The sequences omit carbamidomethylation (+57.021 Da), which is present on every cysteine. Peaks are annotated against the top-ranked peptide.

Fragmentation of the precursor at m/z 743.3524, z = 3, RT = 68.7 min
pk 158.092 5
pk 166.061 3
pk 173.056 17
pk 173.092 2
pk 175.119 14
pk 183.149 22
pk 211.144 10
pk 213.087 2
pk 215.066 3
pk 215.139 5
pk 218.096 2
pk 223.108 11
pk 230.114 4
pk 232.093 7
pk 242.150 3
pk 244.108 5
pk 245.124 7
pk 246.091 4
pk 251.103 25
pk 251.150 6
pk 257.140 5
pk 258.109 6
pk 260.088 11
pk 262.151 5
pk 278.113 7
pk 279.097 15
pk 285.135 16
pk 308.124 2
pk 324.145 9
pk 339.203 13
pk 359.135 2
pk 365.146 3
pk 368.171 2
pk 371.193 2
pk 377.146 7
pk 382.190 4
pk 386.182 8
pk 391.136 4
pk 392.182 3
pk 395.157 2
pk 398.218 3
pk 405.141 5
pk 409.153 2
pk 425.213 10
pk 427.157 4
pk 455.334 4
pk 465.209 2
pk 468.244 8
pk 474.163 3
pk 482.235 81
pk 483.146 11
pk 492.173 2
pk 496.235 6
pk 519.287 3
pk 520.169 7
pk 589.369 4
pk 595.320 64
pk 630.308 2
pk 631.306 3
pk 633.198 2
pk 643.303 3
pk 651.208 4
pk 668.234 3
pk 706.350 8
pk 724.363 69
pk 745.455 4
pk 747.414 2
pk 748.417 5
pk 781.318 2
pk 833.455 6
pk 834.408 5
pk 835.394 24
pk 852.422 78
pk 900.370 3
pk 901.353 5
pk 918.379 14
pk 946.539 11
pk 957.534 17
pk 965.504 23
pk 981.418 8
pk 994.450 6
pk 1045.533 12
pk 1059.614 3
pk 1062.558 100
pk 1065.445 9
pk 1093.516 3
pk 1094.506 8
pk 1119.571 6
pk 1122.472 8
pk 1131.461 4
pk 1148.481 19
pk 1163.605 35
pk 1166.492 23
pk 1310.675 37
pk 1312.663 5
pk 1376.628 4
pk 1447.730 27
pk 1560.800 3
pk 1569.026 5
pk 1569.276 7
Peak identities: y1 (175.119), y2 (262.151), y3 (425.213), y4 (482.235), y5 (595.320), y6 (724.363), y7 (852.422), y8 (965.504), y9 (1062.558), y10 (1163.605), y11 (1310.675), y12 (1447.730), b2 (173.056), b3 (260.088), b6 (668.234), b7 (781.318), b8 (918.379), b9 (1065.445), b10 (1166.492), b12 (1376.628), y1-17 (158.092), y2-17 (245.124), y4-17 (465.209), y6-18 (706.350), y7-18 (834.408), y7-17 (835.394), y9-17 (1045.533), b4-18 (405.141), b5-17 (520.169), b6-17 (651.208), b8-18 (900.370), b8-17 (901.353), b10-18 (1148.481), a3 (232.093), PL-28 internal (183.149), PL internal (211.144), NM-28 internal (218.096), SY-28 internal (223.108), QE-28 internal (230.114), LQ internal (242.150), NM internal (246.091), SY internal (251.103), IH internal (251.150), HF-28 internal (257.140), QE internal (258.109), YN internal (278.113), HF internal (285.135), GSY internal (308.124), PLQ internal (339.203), SYN internal (365.146), HFT-18 internal (368.171), LQE internal (371.193), MIH internal (382.190), HFT internal (386.182), IHF internal (398.218), YNM internal (409.153), PLQE internal (468.244), NMIH internal (496.235)
Candidate sequences:
1. N(deam)GSYNMIHFTPLQELGYSR 98%
Modifications: deamidation on N1; Theoretical neutral mass: 2227.0368 Da; Stretches of unproven order: N1-G2, Y4-M6

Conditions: This one is from Schistosoma mansoni. Experimental condition: material: esophageal fragment; time: adult, 45 days after mouse infection. The enzyme used for digestion was trypsin.